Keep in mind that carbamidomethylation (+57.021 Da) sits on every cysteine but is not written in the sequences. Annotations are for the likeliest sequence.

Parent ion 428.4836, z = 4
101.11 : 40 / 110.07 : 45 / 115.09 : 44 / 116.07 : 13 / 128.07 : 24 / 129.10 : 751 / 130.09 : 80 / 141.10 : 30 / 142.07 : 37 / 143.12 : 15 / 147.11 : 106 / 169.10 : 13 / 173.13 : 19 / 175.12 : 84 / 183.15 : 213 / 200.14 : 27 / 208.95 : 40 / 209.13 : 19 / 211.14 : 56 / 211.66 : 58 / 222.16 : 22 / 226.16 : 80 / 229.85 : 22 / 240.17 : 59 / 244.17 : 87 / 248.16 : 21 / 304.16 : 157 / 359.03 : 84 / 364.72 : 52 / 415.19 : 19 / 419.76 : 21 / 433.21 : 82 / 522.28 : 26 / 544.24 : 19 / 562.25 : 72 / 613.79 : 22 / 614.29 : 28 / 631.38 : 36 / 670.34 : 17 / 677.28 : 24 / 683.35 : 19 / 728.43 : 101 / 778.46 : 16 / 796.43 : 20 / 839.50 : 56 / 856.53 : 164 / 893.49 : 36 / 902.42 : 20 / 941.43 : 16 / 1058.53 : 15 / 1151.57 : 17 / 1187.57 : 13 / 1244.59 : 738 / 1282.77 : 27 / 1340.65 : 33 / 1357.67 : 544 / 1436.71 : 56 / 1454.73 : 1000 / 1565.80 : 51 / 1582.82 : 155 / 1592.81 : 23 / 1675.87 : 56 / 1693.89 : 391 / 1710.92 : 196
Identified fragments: 101.11 [a1]; 129.10 [b2++]; 175.12 [y1]; 183.15 [internal PL-CO]; 211.14 [internal PL]; 226.16 [internal KP]; 240.17 [b2-NH3]; 304.16 [y2]; 415.19 [y3-H2O]; 433.21 [y3]; 544.24 [y4-H2O]; 562.25 [y4]; 613.79 [y10-H2O++]; 614.29 [y10-NH3++]; 670.34 [y11-H2O++]; 677.28 [y5]; 902.42 [y7]; 1058.53 [y8]; 1187.57 [y9]; 1244.59 [y10]; 1340.65 [y11-NH3]; 1357.67 [y11]; 1436.71 [y12-H2O]; 1454.73 [y12]; 1565.80 [y13-NH3]; 1582.82 [y13]; 1710.92 [p]
Candidate peptides: {"KKPLGERPKDEEER": "secure"}
PTMs: none
Intensity explained: 71%
Bond coverage: 12 of 13
Protein's organism: Mus musculus
Neutral mass: 1709.905 Da
Order not shown by the fragments: P8-K9

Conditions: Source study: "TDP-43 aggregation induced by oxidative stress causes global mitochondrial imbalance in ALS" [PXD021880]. Sample source (organism): Mus musculus. Peptides were generated by digestion with trypsin. Instrument of acquisition: Q Exactive HF. Fragment m/z values are singly charged equivalents where a charge could be assigned, and as recorded otherwise.